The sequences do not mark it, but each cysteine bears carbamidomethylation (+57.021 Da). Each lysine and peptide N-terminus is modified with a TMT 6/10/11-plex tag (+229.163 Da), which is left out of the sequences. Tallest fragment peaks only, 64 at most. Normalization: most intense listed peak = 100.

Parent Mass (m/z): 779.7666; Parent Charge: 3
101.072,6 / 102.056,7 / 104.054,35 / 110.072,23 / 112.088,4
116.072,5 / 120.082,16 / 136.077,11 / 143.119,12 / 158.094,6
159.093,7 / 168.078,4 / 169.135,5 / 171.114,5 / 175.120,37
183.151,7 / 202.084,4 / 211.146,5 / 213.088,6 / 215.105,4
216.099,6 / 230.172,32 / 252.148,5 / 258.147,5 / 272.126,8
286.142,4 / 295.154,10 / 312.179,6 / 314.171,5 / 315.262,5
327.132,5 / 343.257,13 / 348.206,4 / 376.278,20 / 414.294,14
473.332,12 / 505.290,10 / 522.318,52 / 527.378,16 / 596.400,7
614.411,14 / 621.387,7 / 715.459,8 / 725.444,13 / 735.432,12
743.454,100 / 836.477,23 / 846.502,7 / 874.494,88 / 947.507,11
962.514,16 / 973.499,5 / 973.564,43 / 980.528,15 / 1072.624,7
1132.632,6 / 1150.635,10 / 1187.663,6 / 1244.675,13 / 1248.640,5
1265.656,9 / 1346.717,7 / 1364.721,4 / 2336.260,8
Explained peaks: 101.072 imm Q, 102.056 imm E, 104.054 imm M, 110.072 imm H, 112.088 imm R-NH3, 143.119 internal GI-CO, 158.094 y1-NH3, 171.114 internal GI, 175.120 y1, 215.105 internal VD, 216.099 internal TN, 230.172 cleaved tag, 272.126 internal VDG, 286.142 internal DGI, 295.154 y2-NH3, 312.179 y2, 314.171 internal VVD, 315.262 a1, 343.257 b1, 414.294 b2, 527.378 b3, 596.400 b4-H2O, 614.411 b4, 715.459 a5, 725.444 b5-H2O, 743.454 b5, 846.502 a6, 874.494 b6, 962.514 y17++, 973.564 b7, 980.528 y8, 1072.624 b8, 1132.632 y10-H2O, 1150.635 y10, 1187.663 b9, 1244.675 b10, 1248.640 y11-NH3, 1265.656 y11, 1346.717 y12-H2O, 1364.721 y12
Candidate: IALSEMVVDGIQTNVP[Oxidation]LHR (0.75) or IALSEM[Oxidation]VVDGIQTNVPLHR (0.20)
The peaks do not settle the modification site.
Organism: Cupriavidus necator
Observed mass: 2336.278 Da

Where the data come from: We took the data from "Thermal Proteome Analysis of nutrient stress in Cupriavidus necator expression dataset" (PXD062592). Derived from Cupriavidus necator H16. Conditions of this sample: strain: H16; material: cells. The digestion used trypsin. The spectra were recorded on Q Exactive. The software merged each recognised isotope cluster into one peak at charge 1.